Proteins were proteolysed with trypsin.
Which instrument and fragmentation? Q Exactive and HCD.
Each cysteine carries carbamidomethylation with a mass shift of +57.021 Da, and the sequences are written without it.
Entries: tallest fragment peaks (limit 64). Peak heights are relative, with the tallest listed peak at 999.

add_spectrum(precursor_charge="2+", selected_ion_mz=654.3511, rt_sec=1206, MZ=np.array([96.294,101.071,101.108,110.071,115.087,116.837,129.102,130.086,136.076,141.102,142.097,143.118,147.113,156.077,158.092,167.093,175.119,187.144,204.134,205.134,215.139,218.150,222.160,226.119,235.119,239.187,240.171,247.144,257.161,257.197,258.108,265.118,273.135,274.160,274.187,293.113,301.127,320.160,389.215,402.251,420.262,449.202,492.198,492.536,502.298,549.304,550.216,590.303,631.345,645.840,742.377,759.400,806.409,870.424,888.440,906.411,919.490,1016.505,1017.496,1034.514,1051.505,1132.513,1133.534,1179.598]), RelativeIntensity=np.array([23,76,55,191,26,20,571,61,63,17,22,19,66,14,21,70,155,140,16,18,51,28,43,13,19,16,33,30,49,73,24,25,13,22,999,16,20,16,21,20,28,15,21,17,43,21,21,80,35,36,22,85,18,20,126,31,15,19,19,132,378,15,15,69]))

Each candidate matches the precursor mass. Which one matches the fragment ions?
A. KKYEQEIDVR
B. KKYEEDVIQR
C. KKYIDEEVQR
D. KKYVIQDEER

It is A, KKYEQEIDVR. Series b and y, matched ions: 16 for A, 9 for B, 9 for C and 7 for D.

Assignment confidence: 99%
Fragment assignments: 274.19 -> y2, 1051.51 -> y8, 175.12 -> y1, 1034.51 -> b8, 888.44 -> y7, 759.40 -> y6, 590.30 -> y9 2+, 101.07 -> imm(Q), 257.20 -> b2, 1179.60 -> y9, 136.08 -> imm(Y), 101.11 -> a1, 257.16 -> y2-NH3, 502.30 -> y4, 645.84 -> precursor-NH3 2+, 631.35 -> y5, 240.17 -> b2-NH3, 420.26 -> b3, 265.12 -> YE-CO internal, 258.11 -> EQ internal, 742.38 -> y6-NH3, 158.09 -> y1-NH3, 389.22 -> y3, 549.30 -> b4, 550.22 -> YEQE internal, 402.25 -> b3-H2O, 870.42 -> y7-H2O, 1017.50 -> b8-NH3, 1016.51 -> b8-H2O, 806.41 -> b6, 293.11 -> YE internal, 239.19 -> b2-H2O, 919.49 -> b7